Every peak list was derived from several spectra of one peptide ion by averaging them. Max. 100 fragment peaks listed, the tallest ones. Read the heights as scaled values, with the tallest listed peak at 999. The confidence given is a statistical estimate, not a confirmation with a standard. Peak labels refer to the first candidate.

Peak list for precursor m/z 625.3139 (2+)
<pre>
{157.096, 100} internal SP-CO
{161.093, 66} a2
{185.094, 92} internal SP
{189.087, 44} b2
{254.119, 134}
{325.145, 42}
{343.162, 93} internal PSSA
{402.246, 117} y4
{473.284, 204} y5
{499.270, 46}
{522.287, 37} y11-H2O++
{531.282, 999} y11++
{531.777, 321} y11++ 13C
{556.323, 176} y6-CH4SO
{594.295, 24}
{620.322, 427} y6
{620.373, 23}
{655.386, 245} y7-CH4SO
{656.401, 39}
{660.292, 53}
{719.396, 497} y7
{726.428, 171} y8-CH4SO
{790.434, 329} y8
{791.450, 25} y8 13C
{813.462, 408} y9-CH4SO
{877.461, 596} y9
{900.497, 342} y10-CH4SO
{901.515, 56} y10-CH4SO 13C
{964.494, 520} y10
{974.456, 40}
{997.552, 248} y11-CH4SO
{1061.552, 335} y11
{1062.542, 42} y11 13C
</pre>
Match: TSPSSAVM(+15.99)AGGLR
Confidence: 99%
Formula: C50H88N16O19S | Calculated monoisotopic mass: 1248.6132 Da | Backbone bonds with an ion: 8 of 12 | Order taken from the database: T1-S2, G10-R13

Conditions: The analysed material came from Zea mays. Method used for fragmentation: CID.